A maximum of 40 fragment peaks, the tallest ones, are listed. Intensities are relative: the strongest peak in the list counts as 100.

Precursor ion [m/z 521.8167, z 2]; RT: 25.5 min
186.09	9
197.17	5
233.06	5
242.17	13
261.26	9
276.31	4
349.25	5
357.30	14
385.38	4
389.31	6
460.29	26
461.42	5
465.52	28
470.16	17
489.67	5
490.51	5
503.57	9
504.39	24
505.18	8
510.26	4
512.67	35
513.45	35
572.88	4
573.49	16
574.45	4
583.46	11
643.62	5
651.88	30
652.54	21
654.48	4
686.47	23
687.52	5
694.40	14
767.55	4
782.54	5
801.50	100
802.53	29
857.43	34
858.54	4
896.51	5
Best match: LKDLLAQGGK, probability 99%
Modifications: none
Elemental formula: C46H83N13O14
Calculated mass: 1041.6182 Da
Precursor error: +0.6 ppm
Intensity explained: 58%
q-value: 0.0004
Species: Magallana gigas
Observed mass: 1041.619 Da
Marked peaks: 261.26 y3, 389.31 y4, 460.29 y5, 573.49 y6, 686.47 y7, 801.50 y8, 465.52 y9 2+, 242.17 b2, 357.30 b3, 583.46 b5, 654.48 b6, 782.54 b7, 896.51 b9, 186.09 y2-H2O, 512.67 precursor-H2O 2+, 461.42 y5 13C, 574.45 y6 13C, 687.52 y7 13C, 802.53 y8 13C

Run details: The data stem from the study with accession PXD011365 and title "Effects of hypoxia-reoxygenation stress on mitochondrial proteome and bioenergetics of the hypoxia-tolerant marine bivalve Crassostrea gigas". The sample analysed here came from Magallana gigas. Proteins were proteolysed with trypsin. Precursor fragmentation: CID. Fragments were measured at unit resolution, so match them within 0.5 m/z.